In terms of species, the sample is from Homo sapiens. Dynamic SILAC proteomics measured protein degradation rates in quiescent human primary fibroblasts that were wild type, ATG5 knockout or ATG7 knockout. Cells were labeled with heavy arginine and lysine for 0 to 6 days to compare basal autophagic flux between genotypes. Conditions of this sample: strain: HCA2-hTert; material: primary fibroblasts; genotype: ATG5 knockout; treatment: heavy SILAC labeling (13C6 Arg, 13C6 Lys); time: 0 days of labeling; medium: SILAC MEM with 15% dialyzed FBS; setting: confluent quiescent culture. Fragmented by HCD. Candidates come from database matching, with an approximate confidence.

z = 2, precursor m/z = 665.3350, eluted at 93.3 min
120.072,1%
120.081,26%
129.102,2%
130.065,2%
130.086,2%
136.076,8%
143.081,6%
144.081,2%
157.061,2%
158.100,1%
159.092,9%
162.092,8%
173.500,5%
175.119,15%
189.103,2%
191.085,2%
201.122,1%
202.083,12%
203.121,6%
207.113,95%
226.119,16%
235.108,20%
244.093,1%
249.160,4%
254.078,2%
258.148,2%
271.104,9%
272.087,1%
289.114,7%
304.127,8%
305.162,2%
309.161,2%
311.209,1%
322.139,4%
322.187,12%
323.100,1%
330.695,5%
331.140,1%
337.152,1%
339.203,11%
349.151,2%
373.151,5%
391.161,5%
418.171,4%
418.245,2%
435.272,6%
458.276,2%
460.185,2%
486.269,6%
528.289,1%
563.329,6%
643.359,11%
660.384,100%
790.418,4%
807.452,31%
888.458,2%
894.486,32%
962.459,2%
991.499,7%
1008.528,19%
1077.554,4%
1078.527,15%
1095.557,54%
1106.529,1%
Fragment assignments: y_1 +R = 175.119 | y_2 +F = 322.187 | y_3 +I = 435.272 | y_4 +Q = 563.329 | y_5 +P = 660.384 | y_5++ = 330.695 | y_6 +F = 807.452 | y_7 +S = 894.486 | y_8 +N = 1008.528 | y_9 +S = 1095.557 | b_2 +SF = 235.108 | b_3 +S = 322.139 | y_2-NH3 = 305.162 | y_3-NH3 = 418.245 | y_5-NH3 = 643.359 | y_6-NH3 = 790.418 | y_8-NH3 = 991.499 | y_9-H2O = 1077.554 | y_9-NH3 = 1078.527 | b_3-H2O = 304.127 | b_4-H2O = 418.171 | a_2 = 207.113 | internal SN = 202.083 | internal PQ = 226.119 | internal SNS-H2O = 271.104 | internal SNS = 289.114 | internal FSN-H2O = 331.140 | internal PQI = 339.203 | internal FSN = 349.151 | internal FPQI = 486.269 | immonium F = 120.081
Proposed peptide: SFSNSFPQIFR
Estimated confidence: 0.99
Chemical formula: C62H88N16O17; Precursor error: +3.1 ppm; Intensity explained: 85%; Protein match: Tryptophan--tRNA ligase, cytoplasmic (WARS1, P23381); Species: Homo sapiens; Neutral mass: 1328.655 Da; Order taken from the database: S1-F2